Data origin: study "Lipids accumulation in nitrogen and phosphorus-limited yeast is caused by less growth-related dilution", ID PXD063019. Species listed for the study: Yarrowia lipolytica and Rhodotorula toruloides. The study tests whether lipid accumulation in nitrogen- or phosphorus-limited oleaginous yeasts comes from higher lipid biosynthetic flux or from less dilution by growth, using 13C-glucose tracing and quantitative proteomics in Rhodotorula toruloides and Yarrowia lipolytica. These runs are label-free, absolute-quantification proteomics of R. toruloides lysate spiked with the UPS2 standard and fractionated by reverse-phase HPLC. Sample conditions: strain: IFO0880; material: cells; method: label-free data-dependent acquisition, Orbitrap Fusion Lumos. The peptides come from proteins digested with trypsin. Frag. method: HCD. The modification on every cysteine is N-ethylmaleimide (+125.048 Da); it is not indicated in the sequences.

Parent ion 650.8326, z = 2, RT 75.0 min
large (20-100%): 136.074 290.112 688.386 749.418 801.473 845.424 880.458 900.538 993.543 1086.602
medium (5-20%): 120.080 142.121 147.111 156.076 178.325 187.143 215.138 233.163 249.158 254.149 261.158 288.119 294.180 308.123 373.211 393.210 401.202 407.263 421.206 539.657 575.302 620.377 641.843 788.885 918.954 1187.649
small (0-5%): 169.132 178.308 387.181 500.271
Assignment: GSYIMENVLFK
Match probability: 0.99
Also possible: n/a
Modified residues: none | Theoretical neutral mass: 1299.6533 Da | Precursor mass error: -2.0 ppm | Share of listed intensity explained: 50% | Backbone bonds with an ion: 7 of 10 | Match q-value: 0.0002 | Neutral mass: 1299.651 Da | Specificity: one end was not made by the enzyme | Order taken from the database: G1-Y3, N7-V8
Labelled peaks: 120.080 imm F, 136.074 imm Y, 147.111 y1, 233.163 int(LF-CO), 261.158 int(LF), 290.112 b3-H2O, 294.180 y2, 308.123 b3, 393.210 a4, 407.263 y3, 421.206 b4, 620.377 y5, 749.418 y6, 880.458 y7, 993.543 y8